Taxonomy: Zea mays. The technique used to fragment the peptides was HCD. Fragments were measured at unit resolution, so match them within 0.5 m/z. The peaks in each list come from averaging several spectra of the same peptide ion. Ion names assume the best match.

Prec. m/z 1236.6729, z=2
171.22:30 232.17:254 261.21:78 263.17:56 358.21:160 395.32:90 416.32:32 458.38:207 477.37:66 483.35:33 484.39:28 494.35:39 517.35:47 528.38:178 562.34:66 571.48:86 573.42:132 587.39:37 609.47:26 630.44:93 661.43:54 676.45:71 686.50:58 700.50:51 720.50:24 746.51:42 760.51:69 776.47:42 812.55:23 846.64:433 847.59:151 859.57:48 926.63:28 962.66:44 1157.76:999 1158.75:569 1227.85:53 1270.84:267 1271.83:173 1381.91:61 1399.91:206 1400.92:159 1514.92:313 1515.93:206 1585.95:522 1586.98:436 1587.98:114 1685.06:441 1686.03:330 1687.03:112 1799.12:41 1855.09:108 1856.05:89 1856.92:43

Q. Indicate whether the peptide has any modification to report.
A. No, there is none to report.

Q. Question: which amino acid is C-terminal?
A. That is arginine (R).

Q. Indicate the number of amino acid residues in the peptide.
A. Peptide length = 22 residues.

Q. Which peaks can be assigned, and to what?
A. 232.17 -> y2 | 458.38 -> y4 | 571.48 -> y5 | 846.64 -> y7 | 1157.76 -> y10 | 1270.84 -> y11 | 1399.91 -> y12 | 1514.92 -> y13 | 1585.95 -> y14 | 1685.06 -> y15 | 1855.09 -> y17 | 261.21 -> b2 | 1381.91 -> y12-H2O | 358.21 -> b3-H2O | 477.37 -> a4 | 760.51 -> a7 | 859.57 -> a8 | 1227.85 -> precursor-H2O^2 | 847.59 -> y7 iso1 | 1158.75 -> y10 iso1 | 1271.83 -> y11 iso1 | 1400.92 -> y12 iso1 | 1515.93 -> y13 iso1 | 1586.98 -> y14 iso1 | 1686.03 -> y15 iso1 | 1856.05 -> y17 iso1

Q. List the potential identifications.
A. LFDELGIVADELPVDQFILLGR
Match probability: 0.99

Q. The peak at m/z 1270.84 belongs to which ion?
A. The m/z 1270.84 peak is y11, meaning the last 11 residues (LPVDQFILLGR), charge 1+.

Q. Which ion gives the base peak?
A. That's y10 at m/z 1157.76, in other words the last 10 residues (PVDQFILLGR), charge 1+.

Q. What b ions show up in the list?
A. b2.

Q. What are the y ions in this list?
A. y2, y4, y5, y7, y10, y11, y12, y13, y14, y15 and y17.